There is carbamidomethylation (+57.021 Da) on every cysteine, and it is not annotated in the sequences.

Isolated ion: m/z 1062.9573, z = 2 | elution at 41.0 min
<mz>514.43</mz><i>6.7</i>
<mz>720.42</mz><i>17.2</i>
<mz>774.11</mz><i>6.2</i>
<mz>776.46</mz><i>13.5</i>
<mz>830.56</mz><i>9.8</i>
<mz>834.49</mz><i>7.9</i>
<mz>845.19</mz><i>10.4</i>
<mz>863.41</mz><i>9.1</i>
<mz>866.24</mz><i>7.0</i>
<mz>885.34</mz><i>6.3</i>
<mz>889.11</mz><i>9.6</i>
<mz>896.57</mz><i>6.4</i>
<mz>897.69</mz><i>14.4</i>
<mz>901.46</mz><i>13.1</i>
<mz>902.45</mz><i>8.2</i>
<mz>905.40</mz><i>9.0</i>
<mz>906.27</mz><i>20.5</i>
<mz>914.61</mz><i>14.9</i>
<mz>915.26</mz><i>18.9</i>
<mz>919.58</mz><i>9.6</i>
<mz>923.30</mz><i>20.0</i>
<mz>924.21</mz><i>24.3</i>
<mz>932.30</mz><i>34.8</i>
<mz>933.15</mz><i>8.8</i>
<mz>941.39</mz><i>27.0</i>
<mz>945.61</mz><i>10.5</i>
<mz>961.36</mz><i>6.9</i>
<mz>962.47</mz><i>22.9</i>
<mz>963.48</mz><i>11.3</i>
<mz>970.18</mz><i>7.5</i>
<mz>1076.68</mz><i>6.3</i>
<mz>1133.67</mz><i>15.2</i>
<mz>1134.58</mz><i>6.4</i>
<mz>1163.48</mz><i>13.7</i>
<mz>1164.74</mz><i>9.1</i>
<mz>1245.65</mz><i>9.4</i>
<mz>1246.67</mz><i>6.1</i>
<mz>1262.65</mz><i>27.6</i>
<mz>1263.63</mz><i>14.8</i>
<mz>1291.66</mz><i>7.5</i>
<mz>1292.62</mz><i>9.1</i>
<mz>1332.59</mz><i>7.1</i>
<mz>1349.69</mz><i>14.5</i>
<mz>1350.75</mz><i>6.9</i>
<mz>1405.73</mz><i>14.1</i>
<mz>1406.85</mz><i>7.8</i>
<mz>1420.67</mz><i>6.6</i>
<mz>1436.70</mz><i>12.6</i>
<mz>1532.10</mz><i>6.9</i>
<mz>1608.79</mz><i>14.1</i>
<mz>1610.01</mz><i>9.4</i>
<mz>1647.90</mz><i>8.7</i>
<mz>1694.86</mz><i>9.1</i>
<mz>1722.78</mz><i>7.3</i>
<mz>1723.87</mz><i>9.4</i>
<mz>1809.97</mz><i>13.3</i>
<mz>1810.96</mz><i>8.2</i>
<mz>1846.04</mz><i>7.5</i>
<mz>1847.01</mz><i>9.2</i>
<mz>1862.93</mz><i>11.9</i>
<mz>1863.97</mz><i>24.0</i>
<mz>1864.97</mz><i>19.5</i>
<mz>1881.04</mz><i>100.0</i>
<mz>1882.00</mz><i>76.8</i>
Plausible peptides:
1) SVYKNQNQGNESSGDNSAPE [99%]
Theoretical neutral mass: 2123.8992 Da; Error: +0.4 ppm; Explained intensity: 65%; Cleavages seen: 13 of 19; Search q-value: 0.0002; Protein: Iron-sulfur cluster biogenesis chaperone, mitochondrial (ssc1, P22774); Location: 651-670
Marked peaks:
mz,ion
1881.04,b18
1882.00,b18 isotope
932.30,b18-H2O++
1262.65,b11
1863.97,b18-NH3
962.47,b8
1864.97,b18-NH3 isotope
720.42,b6
1133.67,b10
1263.63,b11 isotope
1349.69,b12
1405.73,y14
1608.79,b15
1163.48,y12
776.46,y8
1809.97,b17
1436.70,b13
1862.93,b18-H2O
963.48,b8 isotope
945.61,b8-NH3
1245.65,b11-NH3
1723.87,b16 isotope
863.41,y9
1694.86,a16
1647.90,y16
1810.96,b17 isotope
834.49,b7
1406.85,y14 isotope
970.18,y18++
1291.66,y13
1722.78,b16
1332.59,b12-NH3
1350.75,b12 isotope
1134.58,b10 isotope
1246.67,b11-NH3 isotope

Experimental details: Taxonomy: Schizosaccharomyces pombe OY26. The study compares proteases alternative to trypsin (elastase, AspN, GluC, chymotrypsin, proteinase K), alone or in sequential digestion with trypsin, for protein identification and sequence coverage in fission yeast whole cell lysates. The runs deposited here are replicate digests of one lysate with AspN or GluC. Digestion was done with Glu-C. Fragment spectra were generated by CID and measured on LTQ Orbitrap Elite. Fragment masses are of low resolution, good to about 0.5 m/z.